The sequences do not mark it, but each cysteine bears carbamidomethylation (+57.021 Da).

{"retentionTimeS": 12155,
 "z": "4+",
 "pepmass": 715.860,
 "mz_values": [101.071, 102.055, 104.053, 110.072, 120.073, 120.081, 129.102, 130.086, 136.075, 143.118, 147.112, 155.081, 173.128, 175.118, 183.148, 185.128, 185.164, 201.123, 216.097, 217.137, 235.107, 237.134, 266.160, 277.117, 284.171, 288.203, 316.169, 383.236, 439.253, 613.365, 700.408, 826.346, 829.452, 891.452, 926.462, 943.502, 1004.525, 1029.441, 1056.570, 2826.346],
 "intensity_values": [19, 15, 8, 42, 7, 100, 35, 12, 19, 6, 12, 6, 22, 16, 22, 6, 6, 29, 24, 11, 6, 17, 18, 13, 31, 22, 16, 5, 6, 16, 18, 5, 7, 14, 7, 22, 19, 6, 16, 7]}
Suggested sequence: ISQACELHVAGFDFEVLNEGFLVHK with an M+1 precursor
Confidence in the match: fairly confident
Modifications: only the fixed ones; Elemental formula: C130H195N33O38S; Protein match: Beta-1,4-glucuronyltransferase 1 (B4GAT1, O43505); Protein positions: 350-374; Taxon: Homo sapiens; Neutral mass: 2859.411 Da (M+1 peak)
Assignments:
* 147.112 = y1+ +K
* 284.171 = y2+ +H
* 383.236 = y3+ +V
* 700.408 = y6+ +GFL
* 829.452 = y7+ +E
* 943.502 = y8+ +N
* 1056.570 = y9+ +L
* 201.123 = b2+ +IS
* 129.102 = y1-H2O+
* 130.086 = y1-NH3+
* 266.160 = y2-H2O+
* 926.462 = y8-NH3+
* 173.128 = a2+
* 216.097 = int. SQ
* 237.134 = int. HV
* 277.117 = int. FE
* 101.071 = imm Q
* 102.055 = imm E
* 110.072 = imm H
* 120.081 = imm F

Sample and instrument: The sample analysed here came from Homo sapiens. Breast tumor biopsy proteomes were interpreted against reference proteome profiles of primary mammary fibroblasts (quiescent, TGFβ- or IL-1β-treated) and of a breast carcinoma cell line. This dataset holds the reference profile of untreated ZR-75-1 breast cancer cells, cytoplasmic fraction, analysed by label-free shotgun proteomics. Recorded for this sample: strain: ZR-75-1; material: cultured breast cancer cells; health: breast carcinoma cell line; method: label-free LC-MS/MS, Q Exactive. Proteolysis: trypsin. Fragmentation type: HCD.